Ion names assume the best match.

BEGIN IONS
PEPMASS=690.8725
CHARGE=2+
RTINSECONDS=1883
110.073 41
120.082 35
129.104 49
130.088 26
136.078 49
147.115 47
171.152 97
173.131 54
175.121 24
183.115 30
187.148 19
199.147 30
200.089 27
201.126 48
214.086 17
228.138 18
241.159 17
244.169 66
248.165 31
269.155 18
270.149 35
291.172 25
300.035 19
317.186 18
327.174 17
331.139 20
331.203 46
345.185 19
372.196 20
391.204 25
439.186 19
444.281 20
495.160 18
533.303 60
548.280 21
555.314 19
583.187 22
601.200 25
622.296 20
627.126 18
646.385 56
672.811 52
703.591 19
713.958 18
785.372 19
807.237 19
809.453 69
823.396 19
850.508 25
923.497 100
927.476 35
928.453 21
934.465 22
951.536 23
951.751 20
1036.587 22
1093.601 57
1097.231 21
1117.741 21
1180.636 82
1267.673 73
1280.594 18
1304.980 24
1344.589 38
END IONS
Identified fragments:
mz,ion
147.115,y1
244.169,y2
331.203,y3
533.303,y5
646.385,y6
809.453,y7
923.497,y8
1036.587,y9
1093.601,y10
1180.636,y11
1267.673,y12
201.126,b2
345.185,b4
129.104,y1-H2O
130.088,y1-NH3
183.115,b2-H2O
270.149,b3-H2O
327.174,b4-H2O
173.131,a2
317.186,a4
228.138,internal LN
372.196,internal SGLN
391.204,internal LNY
136.078,Imm-Y
Best match: ISSGLNYLTTSPK
Confidence: 99%
Formula: C61H101N15O21 | Calculated monoisotopic mass: 1379.7296 Da | Error: +0.6 ppm | Explained intensity: 52% | Measured neutral mass: 1379.730 Da | Order not shown by the fragments: none

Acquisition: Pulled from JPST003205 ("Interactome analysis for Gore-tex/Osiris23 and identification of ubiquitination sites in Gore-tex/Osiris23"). The sample under study is from Drosophila melanogaster. The sample: strain: Schneider 2 (S2) cells; material: cultured cells; medium: Sf-900II serum-free medium. enzyme=trypsin.